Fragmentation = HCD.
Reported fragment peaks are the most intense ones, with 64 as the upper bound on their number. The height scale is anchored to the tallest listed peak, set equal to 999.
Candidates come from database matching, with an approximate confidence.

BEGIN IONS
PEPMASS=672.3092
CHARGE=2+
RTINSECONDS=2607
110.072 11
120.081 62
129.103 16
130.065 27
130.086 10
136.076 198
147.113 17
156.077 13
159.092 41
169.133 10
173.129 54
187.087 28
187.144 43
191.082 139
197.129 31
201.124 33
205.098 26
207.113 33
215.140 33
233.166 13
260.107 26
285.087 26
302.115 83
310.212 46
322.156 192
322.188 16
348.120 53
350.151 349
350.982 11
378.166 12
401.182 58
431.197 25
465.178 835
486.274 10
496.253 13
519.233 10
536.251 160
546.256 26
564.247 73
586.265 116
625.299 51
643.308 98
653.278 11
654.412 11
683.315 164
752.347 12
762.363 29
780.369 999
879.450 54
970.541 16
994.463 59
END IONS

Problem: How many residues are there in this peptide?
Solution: 11 residues in total.

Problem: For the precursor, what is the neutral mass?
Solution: 1342.604 Da, which is the difference m/z − 1.00728 multiplied by 2.

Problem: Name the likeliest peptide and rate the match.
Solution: {"YWDVPPPGFEH": "99%"}

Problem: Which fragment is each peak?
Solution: y7+ 780.37, b3+ 465.18, b2+ 350.15, immonium Y 136.08, a2+ 322.16, y6+ 683.32, a4+ 536.25, y5+ 586.27, internal WD 302.12, b4+ 564.25, immonium F 120.08, y9+ 994.46, internal WDV 401.18, internal PPPGFE 625.30, immonium W 159.09, internal VP 197.13, y7-H2O+ 762.36, internal GF 205.10, internal PGFE 431.20, y1+ 156.08, immonium H 110.07, internal VP-CO 169.13

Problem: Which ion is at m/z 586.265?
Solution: The ion observed at m/z 586.265 is y5+. It represents the last 5 residues (PGFEH), charge 1+.

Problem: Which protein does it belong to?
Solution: Splicing factor U2AF 65 kDa subunit (U2AF2, P26368), residues 91 to 101.

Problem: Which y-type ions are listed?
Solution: y1, y5, y6, y7 and y9.